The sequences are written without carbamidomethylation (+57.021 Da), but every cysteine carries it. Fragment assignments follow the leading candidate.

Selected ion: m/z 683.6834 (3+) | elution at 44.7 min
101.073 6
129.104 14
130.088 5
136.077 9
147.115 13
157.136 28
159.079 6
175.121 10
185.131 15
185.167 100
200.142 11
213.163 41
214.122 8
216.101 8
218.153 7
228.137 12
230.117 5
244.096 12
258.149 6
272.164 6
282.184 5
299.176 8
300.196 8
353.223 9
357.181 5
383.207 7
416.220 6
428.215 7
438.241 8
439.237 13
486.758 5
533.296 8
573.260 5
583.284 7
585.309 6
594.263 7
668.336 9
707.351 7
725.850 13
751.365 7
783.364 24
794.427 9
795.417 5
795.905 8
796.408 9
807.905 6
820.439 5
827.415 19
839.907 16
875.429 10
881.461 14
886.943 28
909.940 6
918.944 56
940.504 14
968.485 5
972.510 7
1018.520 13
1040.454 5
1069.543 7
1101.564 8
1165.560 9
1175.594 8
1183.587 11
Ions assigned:
175.121  y1
439.237  y3
794.427  y7
881.461  y8
1018.520  y9
1165.560  y10
583.284  y10++
668.336  y12++
725.850  y13++
783.364  y14++
839.907  y15++
875.429  y16++
918.944  y17++
968.485  y18++
213.163  b2
300.196  b3
1101.564  y10-CH4SO
751.365  y14-CH4SO++
807.905  y15-CH4SO++
886.943  y17-CH4SO++
909.940  y17-H2O++
282.184  b3-H2O
353.223  b4-H2O
185.167  a2
157.136  AI-CO internal
159.079  SA internal
185.131  AI internal
258.149  VSA internal
272.164  SAI internal
299.176  QAV internal
101.073  Q immonium
136.077  Y immonium
Best candidate: LVSAIDDAVM[+15.9949]HSGQAVYTR
Reliability: confident
Not ruled out: nothing close
Mods: oxidation on M10
Formula: C87H141N25O30S
Calculated mass: 2047.9997 Da
Cleavages seen: 13 of 18
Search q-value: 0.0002
Neutral mass: 2048.028 Da
Residues whose order the peaks leave open: A8-V9, G13-V16, Y17-T18
Another precursor seems to contribute: AGTNLADKTPEQLLNM[+15.9949]DAK (3+, m/z 682.69): y1 147.115, y2 218.153, b3 230.117, y5 594.263, y6 707.351, y7 820.439

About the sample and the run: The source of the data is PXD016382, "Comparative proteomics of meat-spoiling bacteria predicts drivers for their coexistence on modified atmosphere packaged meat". Conditions of this sample: material: bacterial cells; medium: meat simulation medium; time: exponential growth phase. Peptides were generated by digestion with trypsin. The spectra come from Q Exactive HF-X, and fragmentation was by HCD.